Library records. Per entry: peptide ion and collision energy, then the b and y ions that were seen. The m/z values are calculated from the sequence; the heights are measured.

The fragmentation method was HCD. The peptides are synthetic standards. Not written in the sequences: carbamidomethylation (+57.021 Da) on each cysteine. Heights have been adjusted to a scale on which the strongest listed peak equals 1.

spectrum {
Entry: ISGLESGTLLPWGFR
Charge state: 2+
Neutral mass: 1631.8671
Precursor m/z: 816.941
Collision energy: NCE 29
(175.119,0.030) [y_1+]
(201.123,0.050) [b_2+]
(258.145,0.170) [b_3+]
(322.187,0.020) [y_2+]
(371.229,0.070) [b_4+]
(379.209,0.070) [y_3+]
(500.271,0.080) [b_5+]
(565.288,0.040) [y_4+]
(587.304,0.020) [b_6+]
(644.325,0.020) [b_7+]
(662.341,1.000) [y_5+]
(745.373,0.060) [b_8+]
(760.399,0.010) [y_14++]
(775.425,0.300) [y_6+]
(858.457,0.100) [b_9+]
(888.509,0.170) [y_7+]
(971.541,0.070) [b_10+]
(989.557,0.110) [y_8+]
(1046.578,0.260) [y_9+]
(1133.610,0.400) [y_10+]
(1262.653,0.260) [y_11+]
(1432.758,0.040) [y_13+]
(1519.790,0.020) [y_14+]
}

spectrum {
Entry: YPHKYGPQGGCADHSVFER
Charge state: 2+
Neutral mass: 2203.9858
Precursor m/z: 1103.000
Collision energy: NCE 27
(175.119,0.030) [y_1+]
(398.182,0.040) [b_3+]
(451.230,0.020) [y_3+]
(526.277,0.030) [b_4+]
(637.330,0.020) [y_5+]
(689.341,0.040) [b_5+]
(746.362,0.040) [b_6+]
(774.389,0.190) [y_6+]
(840.365,0.040) [y_15++]
(904.413,0.110) [y_16++]
(972.942,1.000) [y_17++]
(1021.469,0.060) [y_18++]
(1085.516,0.040) [b_10+]
(1177.505,0.010) [y_10+]
(1234.527,0.020) [y_11+]
(1431.611,0.050) [b_13+]
(1459.638,0.040) [y_13+]
(1516.660,0.070) [y_14+]
(1679.723,0.080) [y_15+]
(1807.818,0.020) [y_16+]
}

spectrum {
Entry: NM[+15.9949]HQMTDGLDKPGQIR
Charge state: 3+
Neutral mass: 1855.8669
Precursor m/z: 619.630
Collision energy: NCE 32
(175.119,0.100) [y_1+]
(262.086,0.090) [b_2+]
(285.672,0.100) [y_5++]
(349.719,0.130) [y_6++]
(399.145,0.050) [b_3+]
(407.233,0.030) [y_7++]
(466.173,0.030) [b_8++]
(473.283,0.080) [y_4+]
(492.285,0.210) [y_9++]
(527.203,0.070) [b_4+]
(549.799,0.040) [y_10++]
(570.336,1.000) [y_5+]
(600.323,0.080) [y_11++]
(658.244,0.020) [b_5+]
(665.843,0.110) [y_12++]
(698.431,0.140) [y_6+]
(729.872,0.160) [y_13++]
(798.402,0.250) [y_14++]
(813.458,0.150) [y_7+]
(874.318,0.030) [b_7+]
(931.340,0.050) [b_8+]
(983.563,0.030) [y_9+]
(1044.424,0.020) [b_9+]
(1159.451,0.050) [b_10+]
(1199.638,0.020) [y_11+]
}